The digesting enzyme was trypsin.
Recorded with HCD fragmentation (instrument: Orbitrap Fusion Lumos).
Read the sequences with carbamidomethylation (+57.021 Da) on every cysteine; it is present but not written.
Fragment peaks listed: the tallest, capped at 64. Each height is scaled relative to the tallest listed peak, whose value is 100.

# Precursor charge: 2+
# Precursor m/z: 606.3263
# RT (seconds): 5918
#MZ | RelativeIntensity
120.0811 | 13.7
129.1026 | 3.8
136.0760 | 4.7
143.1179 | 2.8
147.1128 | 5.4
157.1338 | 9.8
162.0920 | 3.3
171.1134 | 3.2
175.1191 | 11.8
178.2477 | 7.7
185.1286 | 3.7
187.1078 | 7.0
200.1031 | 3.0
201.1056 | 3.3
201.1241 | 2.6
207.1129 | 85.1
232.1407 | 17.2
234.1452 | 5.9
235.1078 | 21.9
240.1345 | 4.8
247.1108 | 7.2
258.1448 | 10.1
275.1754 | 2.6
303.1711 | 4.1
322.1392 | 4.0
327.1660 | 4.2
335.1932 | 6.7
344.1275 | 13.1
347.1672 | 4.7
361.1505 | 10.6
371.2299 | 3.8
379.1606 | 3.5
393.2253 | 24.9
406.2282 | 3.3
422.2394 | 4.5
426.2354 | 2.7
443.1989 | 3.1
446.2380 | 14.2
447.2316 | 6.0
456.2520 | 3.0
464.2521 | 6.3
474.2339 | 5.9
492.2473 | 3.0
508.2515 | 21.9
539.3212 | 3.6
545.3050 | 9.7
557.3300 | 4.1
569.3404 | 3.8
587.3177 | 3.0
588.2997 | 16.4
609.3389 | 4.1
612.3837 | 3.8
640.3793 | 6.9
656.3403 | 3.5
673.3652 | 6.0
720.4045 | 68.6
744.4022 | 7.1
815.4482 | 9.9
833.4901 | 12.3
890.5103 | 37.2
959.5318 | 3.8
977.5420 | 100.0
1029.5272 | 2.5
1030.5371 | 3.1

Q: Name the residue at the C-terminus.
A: Arginine, R.

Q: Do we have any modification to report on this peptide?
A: None.

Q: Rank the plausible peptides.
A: SFSGLLVDFAR (prob. 99%)

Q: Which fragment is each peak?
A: 977.5420 is y9 | 207.1129 is a2 | 720.4045 is y6 | 890.5103 is y8 | 393.2253 is y3 | 235.1078 is b2 | 508.2515 is y4 | 120.0811 is imm(F) | 833.4901 is y7 | 175.1191 is y1 | 361.1505 is b4-H2O | 258.1448 is internal SGL | 464.2521 is a5 | 474.2339 is b5-H2O | 240.1345 is internal SGL-H2O | 322.1392 is b3 | 959.5318 is y9-H2O | 371.2299 is internal SGLL | 379.1606 is b4 | 171.1134 is internal GL | 492.2473 is b5 | 587.3177 is b6-H2O | 143.1179 is internal GL-CO

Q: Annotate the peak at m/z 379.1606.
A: Peak m/z 379.1606 -> b4: the first 4 residues (SFSG), charge 1+.

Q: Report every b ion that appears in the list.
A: b2, b3, b4 and b5.